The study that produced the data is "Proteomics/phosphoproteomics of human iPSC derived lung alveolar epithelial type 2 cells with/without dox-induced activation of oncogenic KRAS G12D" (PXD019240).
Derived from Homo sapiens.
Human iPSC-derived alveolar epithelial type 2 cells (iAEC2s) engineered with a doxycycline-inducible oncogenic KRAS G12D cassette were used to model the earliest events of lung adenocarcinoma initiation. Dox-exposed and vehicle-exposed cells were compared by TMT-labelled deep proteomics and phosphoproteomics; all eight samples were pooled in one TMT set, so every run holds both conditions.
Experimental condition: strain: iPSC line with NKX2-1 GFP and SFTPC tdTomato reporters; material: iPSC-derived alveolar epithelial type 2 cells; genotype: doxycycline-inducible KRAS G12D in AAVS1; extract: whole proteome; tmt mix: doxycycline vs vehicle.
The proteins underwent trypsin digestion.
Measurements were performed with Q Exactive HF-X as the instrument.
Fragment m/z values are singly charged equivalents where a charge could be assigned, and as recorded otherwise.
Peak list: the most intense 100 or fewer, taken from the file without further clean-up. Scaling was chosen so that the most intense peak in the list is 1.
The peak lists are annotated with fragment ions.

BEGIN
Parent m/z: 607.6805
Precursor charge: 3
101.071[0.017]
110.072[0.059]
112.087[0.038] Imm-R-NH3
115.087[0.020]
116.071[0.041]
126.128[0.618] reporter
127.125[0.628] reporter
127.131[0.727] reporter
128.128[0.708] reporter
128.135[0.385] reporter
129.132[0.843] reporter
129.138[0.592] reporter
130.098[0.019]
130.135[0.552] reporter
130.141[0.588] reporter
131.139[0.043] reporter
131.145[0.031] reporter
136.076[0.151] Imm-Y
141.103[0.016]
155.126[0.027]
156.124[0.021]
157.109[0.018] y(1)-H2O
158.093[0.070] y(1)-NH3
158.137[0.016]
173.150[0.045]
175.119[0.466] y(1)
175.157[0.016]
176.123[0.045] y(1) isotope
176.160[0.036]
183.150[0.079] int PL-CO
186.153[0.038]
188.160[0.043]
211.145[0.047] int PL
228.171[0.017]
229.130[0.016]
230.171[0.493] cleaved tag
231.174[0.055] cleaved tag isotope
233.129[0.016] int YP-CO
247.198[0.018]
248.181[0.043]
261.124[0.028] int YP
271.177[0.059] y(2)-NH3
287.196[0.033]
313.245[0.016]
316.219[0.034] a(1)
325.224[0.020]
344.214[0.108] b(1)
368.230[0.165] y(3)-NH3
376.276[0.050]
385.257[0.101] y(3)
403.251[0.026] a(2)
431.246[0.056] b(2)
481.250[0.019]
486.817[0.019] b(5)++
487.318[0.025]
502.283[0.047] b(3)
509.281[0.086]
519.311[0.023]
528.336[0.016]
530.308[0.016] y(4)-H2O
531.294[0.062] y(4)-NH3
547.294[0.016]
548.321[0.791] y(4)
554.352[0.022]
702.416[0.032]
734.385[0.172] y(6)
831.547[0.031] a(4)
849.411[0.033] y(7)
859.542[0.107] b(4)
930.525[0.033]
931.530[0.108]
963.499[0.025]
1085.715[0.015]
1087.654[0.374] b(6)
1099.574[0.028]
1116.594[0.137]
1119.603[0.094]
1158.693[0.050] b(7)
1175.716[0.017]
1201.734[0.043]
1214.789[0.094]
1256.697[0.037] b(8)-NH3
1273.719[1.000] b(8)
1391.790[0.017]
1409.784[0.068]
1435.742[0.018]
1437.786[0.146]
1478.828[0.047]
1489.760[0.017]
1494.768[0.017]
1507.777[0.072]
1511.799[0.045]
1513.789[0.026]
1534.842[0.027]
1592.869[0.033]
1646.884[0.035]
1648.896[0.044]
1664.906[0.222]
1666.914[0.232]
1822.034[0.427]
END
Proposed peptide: [+229.1629]-NSAK[+229.1629]LDADYPLR
Confidence: firm, 99%
Mods: a TMT 6/10/11-plex tag on the N-terminus and a TMT 6/10/11-plex tag on K4
Monoisotopic mass: 1820.0198 Da
Precursor error: -0.1 ppm
Bond coverage: 10 of 11
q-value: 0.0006
Protein: Density-regulated protein (DENR, O43583)
Protein's organism: Homo sapiens
Neutral mass: 1820.020 Da
Order not shown by the fragments: P10-L11